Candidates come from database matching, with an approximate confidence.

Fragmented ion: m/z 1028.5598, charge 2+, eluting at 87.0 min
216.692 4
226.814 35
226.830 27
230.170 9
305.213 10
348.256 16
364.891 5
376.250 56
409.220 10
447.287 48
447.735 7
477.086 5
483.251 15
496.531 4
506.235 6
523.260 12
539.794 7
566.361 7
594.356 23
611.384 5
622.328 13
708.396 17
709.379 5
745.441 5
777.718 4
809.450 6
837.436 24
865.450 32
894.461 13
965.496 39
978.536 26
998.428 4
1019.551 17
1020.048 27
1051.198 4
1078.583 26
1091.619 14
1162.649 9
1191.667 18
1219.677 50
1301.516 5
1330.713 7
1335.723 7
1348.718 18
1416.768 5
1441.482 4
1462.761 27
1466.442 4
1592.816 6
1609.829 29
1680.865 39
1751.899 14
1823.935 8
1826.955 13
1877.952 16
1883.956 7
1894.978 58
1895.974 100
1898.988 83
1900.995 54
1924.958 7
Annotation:
409.220  y3 +FSR
523.260  y4 +N
622.328  y5 +V
865.450  y8 +GSV
978.536  y9 +L
1091.619  y10 +I
1162.649  y11 +A
1219.677  y12 +G
1348.718  y13 +E
1462.761  y14 +N
1609.829  y15 +F
1680.865  y16 +A
376.250  b1 +[+304.2071]-A
447.287  b2 +A
594.356  b3 +F
708.396  b4 +N
837.436  b5 +E
894.461  b6 +G
965.496  b7 +A
1078.583  b8 +I
1191.667  b9 +L
1335.723  b11 +GS
506.235  y4-17
1330.713  y13-18
1592.816  y15-17
1416.768  b12-18
348.256  a1
566.361  a3
809.450  a5
1019.551  p-18^2
1020.048  p-17^2
305.213  tag ion
Leading candidate: [+304.2071]-AAFNEGAILGSVVNFSR [confident, 99%]
Formula: C86[13C]7H147N23[15N]2O27
Precursor mass error: -1.1 ppm
Explained intensity: 56%
Backbone bonds with an ion: 13 of 16
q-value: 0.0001
Protein's organism: Bdellovibrio bacteriovorus
Residues the ladder does not order: G10-S11, F15-R17

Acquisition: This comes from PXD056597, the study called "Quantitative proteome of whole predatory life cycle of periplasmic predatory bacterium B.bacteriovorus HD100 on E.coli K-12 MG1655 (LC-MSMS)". The biological material was derived from Bdellovibrio bacteriovorus HD100. Sample conditions: strain: HD100 and K-12 MG1655; material: cell pellet; genotype: wild type; medium: Ca/HEPES buffer. Peptides were generated by digestion with trypsin. These spectra were measured on Orbitrap Fusion Lumos.